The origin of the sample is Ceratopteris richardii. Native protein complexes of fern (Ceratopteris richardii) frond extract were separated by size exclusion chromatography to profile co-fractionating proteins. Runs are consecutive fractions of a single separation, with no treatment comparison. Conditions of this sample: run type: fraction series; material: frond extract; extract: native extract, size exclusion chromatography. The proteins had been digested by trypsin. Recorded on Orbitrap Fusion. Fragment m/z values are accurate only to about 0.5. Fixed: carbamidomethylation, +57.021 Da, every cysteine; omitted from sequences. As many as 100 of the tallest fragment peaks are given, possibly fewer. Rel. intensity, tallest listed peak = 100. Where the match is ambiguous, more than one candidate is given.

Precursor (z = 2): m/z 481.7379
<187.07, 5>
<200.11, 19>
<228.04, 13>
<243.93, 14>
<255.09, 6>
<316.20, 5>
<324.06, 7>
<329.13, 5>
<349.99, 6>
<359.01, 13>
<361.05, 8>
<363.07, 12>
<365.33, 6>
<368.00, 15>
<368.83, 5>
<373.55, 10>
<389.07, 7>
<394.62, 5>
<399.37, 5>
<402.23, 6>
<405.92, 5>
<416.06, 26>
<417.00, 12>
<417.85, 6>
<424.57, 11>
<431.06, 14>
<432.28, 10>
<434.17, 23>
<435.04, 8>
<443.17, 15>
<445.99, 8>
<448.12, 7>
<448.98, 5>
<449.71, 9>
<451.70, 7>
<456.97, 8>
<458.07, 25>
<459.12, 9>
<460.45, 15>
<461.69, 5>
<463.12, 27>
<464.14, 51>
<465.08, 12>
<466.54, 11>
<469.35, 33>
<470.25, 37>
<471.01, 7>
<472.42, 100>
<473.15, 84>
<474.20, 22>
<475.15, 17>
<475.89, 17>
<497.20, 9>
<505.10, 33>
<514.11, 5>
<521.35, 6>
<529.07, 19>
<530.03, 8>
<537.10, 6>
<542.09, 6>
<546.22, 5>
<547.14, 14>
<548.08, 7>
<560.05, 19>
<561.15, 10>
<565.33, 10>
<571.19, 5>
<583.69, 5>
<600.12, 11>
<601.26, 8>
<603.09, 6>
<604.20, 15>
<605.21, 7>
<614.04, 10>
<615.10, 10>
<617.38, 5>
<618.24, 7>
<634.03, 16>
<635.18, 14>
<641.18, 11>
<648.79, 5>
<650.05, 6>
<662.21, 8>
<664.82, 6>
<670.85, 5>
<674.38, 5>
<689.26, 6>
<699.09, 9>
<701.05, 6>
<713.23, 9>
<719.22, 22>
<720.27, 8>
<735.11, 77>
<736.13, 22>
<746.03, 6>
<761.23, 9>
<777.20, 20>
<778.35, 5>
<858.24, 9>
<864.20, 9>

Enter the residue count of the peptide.
Residues: 9.

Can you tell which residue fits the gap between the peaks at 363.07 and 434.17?
The residue matching the gap of 71.10 is alanine (A), residue mass 71.04.

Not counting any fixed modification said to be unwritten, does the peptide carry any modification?
None.

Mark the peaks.
m/z 363.07: y3
m/z 434.17: y4
m/z 505.10: y5
m/z 604.20: y6
m/z 719.22: y7
m/z 243.93: b2
m/z 359.01: b3
m/z 458.07: b4
m/z 529.07: b5
m/z 600.12: b6
m/z 416.06: y4-H2O
m/z 472.42: precursor-H2O^2+
m/z 435.04: y4 isotope
m/z 459.12: b4 isotope
m/z 530.03: b5 isotope
m/z 605.21: y6 isotope
m/z 720.27: y7 isotope

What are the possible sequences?
GWDVAATSR [very high, 99%]

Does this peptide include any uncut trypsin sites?
Count: 0.